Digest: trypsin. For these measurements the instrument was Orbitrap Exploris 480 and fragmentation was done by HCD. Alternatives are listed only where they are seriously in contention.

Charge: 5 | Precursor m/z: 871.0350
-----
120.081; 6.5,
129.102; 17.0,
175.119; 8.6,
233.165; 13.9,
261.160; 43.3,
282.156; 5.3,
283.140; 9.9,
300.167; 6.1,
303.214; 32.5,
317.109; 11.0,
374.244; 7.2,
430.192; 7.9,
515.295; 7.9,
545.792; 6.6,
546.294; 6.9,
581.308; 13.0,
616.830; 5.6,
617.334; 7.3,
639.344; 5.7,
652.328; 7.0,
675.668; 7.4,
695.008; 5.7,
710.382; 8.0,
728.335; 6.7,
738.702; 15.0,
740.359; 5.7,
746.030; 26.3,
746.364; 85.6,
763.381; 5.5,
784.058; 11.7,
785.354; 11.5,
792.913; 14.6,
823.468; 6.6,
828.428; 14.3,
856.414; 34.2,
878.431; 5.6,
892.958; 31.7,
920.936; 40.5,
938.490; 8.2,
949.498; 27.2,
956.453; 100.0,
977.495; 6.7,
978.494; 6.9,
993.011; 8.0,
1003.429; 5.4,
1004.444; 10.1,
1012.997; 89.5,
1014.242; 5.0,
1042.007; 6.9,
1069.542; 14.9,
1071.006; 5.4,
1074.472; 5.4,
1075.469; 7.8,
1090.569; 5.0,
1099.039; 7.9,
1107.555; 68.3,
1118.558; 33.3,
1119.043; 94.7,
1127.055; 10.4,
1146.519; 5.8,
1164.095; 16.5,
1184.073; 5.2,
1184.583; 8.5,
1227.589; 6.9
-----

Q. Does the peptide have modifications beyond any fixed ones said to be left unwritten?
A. Modifications to report: none.

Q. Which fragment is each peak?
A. 175.119 -> y1 | 303.214 -> y2 | 515.295 -> y4 | 949.498 -> y7 | 763.381 -> y11++ | 856.414 -> y13++ | 920.936 -> y14++ | 956.453 -> y15++ | 1012.997 -> y16++ | 675.668 -> y16+++ | 1069.542 -> y17++ | 1127.055 -> y18++ | 1184.073 -> y19++ | 1227.589 -> y20++ | 300.167 -> b3 | 639.344 -> b6 | 710.382 -> b7 | 823.468 -> b8 | 938.490 -> b9 | 792.913 -> b14++ | 828.428 -> b15++ | 892.958 -> b16++ | 993.011 -> b18++ | 1107.555 -> b20++ | 738.702 -> b20+++ | 1164.095 -> b21++ | 282.156 -> b3-H2O | 283.140 -> b3-NH3 | 1099.039 -> b20-NH3++ | 317.109 -> internal-SND | 430.192 -> internal-LSND | 120.081 -> imm F | 1184.583 -> y19++ iso1

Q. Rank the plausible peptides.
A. NGKPELAIDFEKLEAELSNDILAEGEERYQFTWPDKR, very high
Likely also present: LFIPGPTEVAPEVLAAMSGPMMGHR, charge 3, m/z 870.11; its peaks: 261.160 -> b2 | 374.244 -> b3 | 728.335 -> y6 | 785.354 -> y7 | 1003.429 -> y9 | 1074.472 -> y10